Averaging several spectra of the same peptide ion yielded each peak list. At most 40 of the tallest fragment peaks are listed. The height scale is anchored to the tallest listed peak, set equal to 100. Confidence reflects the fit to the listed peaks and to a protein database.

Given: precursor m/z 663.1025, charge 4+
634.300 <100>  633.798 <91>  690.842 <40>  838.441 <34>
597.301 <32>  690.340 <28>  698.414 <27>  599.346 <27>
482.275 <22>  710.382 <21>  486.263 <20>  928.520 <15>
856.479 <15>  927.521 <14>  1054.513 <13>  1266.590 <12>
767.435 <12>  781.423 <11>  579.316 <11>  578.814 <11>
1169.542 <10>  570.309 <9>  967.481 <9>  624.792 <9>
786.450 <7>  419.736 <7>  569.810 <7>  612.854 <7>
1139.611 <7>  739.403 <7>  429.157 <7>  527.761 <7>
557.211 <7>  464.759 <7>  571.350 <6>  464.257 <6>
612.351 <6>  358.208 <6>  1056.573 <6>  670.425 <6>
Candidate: PLFQLVSAAQ[Deamidated]TILPDSEGAIDGHLR
How sure: 0.99
Explained peaks:
b3	358.208
internal PDSE	429.157
y4	482.275
b4	486.263
y10^2	527.761
internal PDSEGA	557.211
a5	571.350
y5	597.301
b5	599.346
y12-18^2	624.792
y12^2	633.798
y12^2 13C	634.300
a6	670.425
y13^2	690.340
y13^2 13C	690.842
b6	698.414
y6	710.382
b7-18	767.435
y7	781.423
y8	838.441
b8	856.479
b9	927.521
b9 13C	928.520
y9	967.481
y10	1054.513
y11	1169.542
y12	1266.590

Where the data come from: Material from Zea mays was analysed. Fragmentation | CID.